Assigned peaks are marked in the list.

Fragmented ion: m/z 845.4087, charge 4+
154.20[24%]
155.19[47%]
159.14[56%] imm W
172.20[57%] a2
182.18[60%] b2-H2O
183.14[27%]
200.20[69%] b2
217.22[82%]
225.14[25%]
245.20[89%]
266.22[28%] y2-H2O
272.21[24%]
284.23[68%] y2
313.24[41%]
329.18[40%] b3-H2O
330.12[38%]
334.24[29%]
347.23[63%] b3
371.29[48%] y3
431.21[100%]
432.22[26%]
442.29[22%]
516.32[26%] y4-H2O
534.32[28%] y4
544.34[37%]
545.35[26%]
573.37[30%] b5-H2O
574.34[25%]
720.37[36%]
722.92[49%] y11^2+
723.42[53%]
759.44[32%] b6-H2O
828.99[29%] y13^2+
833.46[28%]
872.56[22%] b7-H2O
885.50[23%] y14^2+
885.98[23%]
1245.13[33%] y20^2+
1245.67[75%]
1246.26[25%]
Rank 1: QAFPFWLPSKEYDLPDYRGEEYLYSHK
ID confidence: 0.90
Other possibilities: n/a
Precursor error: +0.7 ppm | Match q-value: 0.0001 | Source protein: Hexamerin 70a (Hex70a, A0A8U0WQF3) | Organism: Apis mellifera | Measured neutral mass: 3377.606 Da | Stretches of unproven order: Q1-A2, P4-L7, P8-D13, P15-D16, Y17-L23, H26-K27

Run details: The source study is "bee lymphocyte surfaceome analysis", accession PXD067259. This one is from Apis mellifera. The study maps the cell surface proteome (surfaceome) of honey bee hemocytes to catalogue proteins that mediate immune cell interactions. Hemocytes were shaved with trypsin to release surface peptides, which were analysed by shotgun proteomics alongside transcriptomics. For digestion, trypsin was used. The fragmentation method was HCD, and the measurements were made on Orbitrap Exploris 240. Low-resolution MS/MS; allow 0.5 m/z on fragment masses.